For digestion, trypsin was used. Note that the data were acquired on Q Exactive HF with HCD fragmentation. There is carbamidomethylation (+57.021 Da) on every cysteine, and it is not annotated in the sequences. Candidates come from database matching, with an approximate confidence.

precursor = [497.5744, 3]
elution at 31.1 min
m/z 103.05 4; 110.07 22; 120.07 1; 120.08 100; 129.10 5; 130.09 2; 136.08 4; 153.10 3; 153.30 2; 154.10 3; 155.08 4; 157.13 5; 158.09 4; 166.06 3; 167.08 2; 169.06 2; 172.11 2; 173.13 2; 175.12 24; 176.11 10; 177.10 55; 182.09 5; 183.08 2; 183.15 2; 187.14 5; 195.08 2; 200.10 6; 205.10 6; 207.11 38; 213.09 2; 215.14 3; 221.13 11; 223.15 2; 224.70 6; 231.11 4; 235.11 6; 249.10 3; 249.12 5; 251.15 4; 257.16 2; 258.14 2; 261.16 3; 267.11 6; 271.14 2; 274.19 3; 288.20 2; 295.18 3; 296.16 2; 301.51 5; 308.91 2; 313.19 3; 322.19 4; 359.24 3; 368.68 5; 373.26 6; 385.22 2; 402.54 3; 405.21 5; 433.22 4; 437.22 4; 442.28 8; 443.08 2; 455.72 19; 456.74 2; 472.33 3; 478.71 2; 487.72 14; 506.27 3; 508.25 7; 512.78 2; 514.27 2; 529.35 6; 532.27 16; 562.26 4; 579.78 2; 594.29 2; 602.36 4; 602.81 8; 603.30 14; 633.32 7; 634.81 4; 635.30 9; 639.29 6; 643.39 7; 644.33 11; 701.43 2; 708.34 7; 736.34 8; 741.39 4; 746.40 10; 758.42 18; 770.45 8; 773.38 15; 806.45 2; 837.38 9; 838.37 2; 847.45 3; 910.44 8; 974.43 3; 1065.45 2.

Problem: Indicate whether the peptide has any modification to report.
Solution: Yes, oxidation on M10.

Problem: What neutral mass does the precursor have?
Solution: Mass (neutral) 1489.701 Da, computed as (m/z − 1.00728) × 3.

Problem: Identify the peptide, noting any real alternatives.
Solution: GFQAIHESDM(+15.99)ALR - 0.99

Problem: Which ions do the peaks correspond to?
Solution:
| m/z | ion |
|---|---|
| 110.07 | imm. H |
| 120.08 | imm. F |
| 158.09 | y1-NH3+ |
| 172.11 | internal QA-CO |
| 175.12 | y1+ |
| 177.10 | a2+ |
| 200.10 | internal QA |
| 205.10 | b2+ |
| 223.15 | internal IH-CO |
| 249.10 | internal HE-H2O |
| 251.15 | internal IH |
| 267.11 | internal HE |
| 288.20 | y2+ |
| 313.19 | internal QAI |
| 322.19 | internal AIH |
| 359.24 | y3+ |
| 442.28 | y4-CH4SO+ |
| 455.72 | y8-CH4SO++ |
| 478.71 | y8-H2O++ |
| 487.72 | y8++ |
| 506.27 | y4+ |
| 579.78 | y10++ |
| 634.81 | y11-H2O++ |
| 635.30 | y11-NH3++ |
| 708.34 | y6+ |
| 773.38 | y7-CH4SO+ |
| 837.38 | y7+ |
| 910.44 | y8-CH4SO+ |

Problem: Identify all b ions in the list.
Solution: b2.

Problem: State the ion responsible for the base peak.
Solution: Identity of m/z 120.08: imm. F - the immonium ion of phenylalanine.